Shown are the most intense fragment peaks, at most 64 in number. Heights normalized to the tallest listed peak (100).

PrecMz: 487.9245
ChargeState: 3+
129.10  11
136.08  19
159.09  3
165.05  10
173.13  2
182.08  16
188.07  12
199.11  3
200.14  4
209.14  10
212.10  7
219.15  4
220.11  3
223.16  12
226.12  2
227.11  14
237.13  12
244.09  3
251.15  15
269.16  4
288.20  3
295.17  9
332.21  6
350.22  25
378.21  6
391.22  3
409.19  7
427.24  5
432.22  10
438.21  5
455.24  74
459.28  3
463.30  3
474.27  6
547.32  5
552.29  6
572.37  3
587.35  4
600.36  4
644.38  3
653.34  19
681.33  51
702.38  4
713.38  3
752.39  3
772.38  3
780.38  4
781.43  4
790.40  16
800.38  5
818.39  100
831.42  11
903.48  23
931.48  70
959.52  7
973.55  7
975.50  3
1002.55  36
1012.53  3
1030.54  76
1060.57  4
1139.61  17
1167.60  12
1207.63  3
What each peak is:
- 182.08: y1 +Y
- 295.17: y2 +I
- 432.22: y3 +H
- 644.38: y5 +LV
- 781.43: y6 +H
- 391.22: y6++
- 455.24: b4
- 552.29: b5 +P
- 681.33: b6 +E
- 818.39: b7 +H
- 931.48: b8 +L
- 1030.54: b9 +V
- 1167.60: b10 +H
- 227.11: b2-NH3
- 438.21: b4-NH3
- 800.38: b7-H2O
- 1012.53: b9-H2O
- 427.24: a4
- 653.34: a6
- 790.40: a7
- 903.48: a8
- 1002.55: a9
- 1139.61: a10
- 209.14: int. VH-CO
- 212.10: int. PN
- 223.16: int. HL-CO
- 237.13: int. VH
- 251.15: int. HL
- 350.22: int. HLV
- 463.30: int. LVHI
- 713.38: int. PEHLVH
- 136.08: imm(Y)
Sequence: SRPNPEHLVHIY
Certainty: 0.99
Modified residues: none
Share of listed intensity explained: 81%
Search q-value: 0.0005
Source protein: Mitochondrial prohibitin complex protein 2 (phb-2, P50093)
Position in protein: 109-120
Organism: Caenorhabditis elegans

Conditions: Source species: Caenorhabditis elegans. Experimental condition: strain: syp-4::ha(ie29); gfp::cosa-1(meIs8); genotype: HA-tagged SYP-4, GFP-tagged COSA-1; material: meiotic nuclei from germline; time: young adult (48 hours after L1); medium: peptone-enriched nematode growth medium with E. coli OP50; treatment: bait: anti-HA antibody (SYP-4::HA); extract: anti-HA immunoprecipitation, in-gel digestion. Digestion was done with chymotrypsin.